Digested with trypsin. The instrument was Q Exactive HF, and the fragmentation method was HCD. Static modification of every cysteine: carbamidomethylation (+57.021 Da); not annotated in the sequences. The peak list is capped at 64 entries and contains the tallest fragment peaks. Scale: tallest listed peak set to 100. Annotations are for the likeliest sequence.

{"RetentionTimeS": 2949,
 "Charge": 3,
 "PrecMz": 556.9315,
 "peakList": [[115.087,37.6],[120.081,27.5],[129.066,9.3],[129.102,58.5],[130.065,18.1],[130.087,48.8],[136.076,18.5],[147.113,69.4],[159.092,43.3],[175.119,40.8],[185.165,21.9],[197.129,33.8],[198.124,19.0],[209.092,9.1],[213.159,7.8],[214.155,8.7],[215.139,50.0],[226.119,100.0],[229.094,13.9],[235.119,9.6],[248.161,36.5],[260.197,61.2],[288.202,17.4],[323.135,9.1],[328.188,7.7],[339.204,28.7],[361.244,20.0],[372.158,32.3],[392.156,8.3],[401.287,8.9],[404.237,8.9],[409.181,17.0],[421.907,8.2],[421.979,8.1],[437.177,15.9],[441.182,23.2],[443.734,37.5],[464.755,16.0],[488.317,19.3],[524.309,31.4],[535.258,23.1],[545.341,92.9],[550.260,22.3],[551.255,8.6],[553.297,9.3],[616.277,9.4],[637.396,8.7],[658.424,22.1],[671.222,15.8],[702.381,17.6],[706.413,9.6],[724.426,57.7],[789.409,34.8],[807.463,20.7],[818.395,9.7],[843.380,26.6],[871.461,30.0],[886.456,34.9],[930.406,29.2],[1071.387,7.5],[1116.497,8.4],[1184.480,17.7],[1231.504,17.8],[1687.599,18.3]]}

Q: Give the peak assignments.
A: 226.119 -> b2+, 147.113 -> y1+, 260.197 -> y2+, 129.102 -> y1-H2O+, 130.087 -> y1-NH3+, 159.092 -> imm W, 930.406 -> y8+, 339.204 -> b3+, 843.380 -> y7+, 535.258 -> y4+, 198.124 -> a2+, 1231.504 -> y10+, 553.297 -> b5+, 209.092 -> b2-NH3+, 551.255 -> precursor-NH3+++, 1116.497 -> y9+, 328.188 -> int(IVD)

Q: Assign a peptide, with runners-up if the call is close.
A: PQIVDWSGNHCDLK (near certain)